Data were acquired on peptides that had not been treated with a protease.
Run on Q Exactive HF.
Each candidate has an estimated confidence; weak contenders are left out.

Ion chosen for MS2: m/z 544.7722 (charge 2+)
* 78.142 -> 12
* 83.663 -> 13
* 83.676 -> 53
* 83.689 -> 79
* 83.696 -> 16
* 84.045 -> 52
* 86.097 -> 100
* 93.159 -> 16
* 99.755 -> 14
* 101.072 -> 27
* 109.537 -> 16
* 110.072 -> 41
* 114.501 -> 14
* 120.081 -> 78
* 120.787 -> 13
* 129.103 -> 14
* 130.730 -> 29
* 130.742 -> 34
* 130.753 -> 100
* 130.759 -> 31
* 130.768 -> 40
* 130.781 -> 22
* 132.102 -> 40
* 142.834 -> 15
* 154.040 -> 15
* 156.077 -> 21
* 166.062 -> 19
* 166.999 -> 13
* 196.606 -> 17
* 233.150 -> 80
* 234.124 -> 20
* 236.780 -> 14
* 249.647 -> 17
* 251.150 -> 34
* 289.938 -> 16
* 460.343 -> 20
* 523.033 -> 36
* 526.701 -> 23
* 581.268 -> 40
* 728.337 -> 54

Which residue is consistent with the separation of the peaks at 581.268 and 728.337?
The residue matching the gap of 147.069 is phenylalanine (F), residue mass 147.068.

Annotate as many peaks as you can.
132.102 [y1] | 233.150 [y2] | 251.150 [b2] | 581.268 [b5] | 728.337 [b6] | 84.045 [immonium E-H2O] | 86.097 [immonium L/I] | 101.072 [immonium Q] | 110.072 [immonium H] | 120.081 [immonium F]

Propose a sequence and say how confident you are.
1. IHSENFQTL [99%]

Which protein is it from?
Heterogeneous nuclear ribonucleoprotein Q (SYNCRIP, O60506), residues 22 to 30.

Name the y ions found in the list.
y1 and y2.

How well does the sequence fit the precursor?
Calculated m/z: 544.7722; error: 0.0 ppm.